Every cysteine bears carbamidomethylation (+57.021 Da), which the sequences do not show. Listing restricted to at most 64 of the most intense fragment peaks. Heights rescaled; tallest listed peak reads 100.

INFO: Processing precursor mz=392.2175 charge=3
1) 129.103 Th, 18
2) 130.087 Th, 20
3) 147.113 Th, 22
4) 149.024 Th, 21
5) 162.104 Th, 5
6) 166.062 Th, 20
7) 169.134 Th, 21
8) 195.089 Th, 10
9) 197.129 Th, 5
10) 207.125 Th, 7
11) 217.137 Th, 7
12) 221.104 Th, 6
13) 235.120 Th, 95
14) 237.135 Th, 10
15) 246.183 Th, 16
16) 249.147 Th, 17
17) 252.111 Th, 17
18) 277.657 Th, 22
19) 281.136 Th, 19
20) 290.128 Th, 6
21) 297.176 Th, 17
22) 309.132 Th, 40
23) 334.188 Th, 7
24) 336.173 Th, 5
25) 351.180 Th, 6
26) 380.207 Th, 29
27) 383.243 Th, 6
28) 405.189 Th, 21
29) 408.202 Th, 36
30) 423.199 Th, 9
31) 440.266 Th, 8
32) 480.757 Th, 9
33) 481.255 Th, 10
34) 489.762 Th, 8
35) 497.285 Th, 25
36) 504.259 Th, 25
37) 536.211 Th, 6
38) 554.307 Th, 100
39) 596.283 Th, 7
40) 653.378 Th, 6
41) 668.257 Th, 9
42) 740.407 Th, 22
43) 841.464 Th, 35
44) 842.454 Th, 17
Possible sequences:
1) VPHTSVGGGHVK | near certain, 99%
Modifications: none; Precursor error: +4.4 ppm; Matched intensity: 72%; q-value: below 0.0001; Taxon: Arabidopsis thaliana; Observed mass: 1173.631 Da
Identified fragments: y1 (147.11), y2 (246.18), y3 (383.24), y4 (440.27), y5 (497.29), y5 2+ (249.15), y6 (554.31), y6 2+ (277.66), y7 (653.38), y8 (740.41), y9 (841.46), y10 2+ (489.76), b2 (197.13), b3 (334.19), y1-H2O (129.10), y1-NH3 (130.09), y10-H2O 2+ (480.76), y10-NH3 2+ (481.26), b5-H2O (504.26), a2 (169.13), internal GH (195.09), internal PH-CO (207.13), internal PH (235.12), internal HV (237.14), internal GGH (252.11), internal GGGH (309.13), internal GGHV (351.18), internal PHTS (423.20)

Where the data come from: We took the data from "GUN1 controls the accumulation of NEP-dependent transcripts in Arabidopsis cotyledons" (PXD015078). organism=Arabidopsis thaliana. The sample: strain: Col-0; genotype: wild type; material: seedlings (cotyledons); treatment: lincomycin; time: 6 days after sowing; extract: soluble protein fraction. Protein cleavage by trypsin. Recorded on Q Exactive.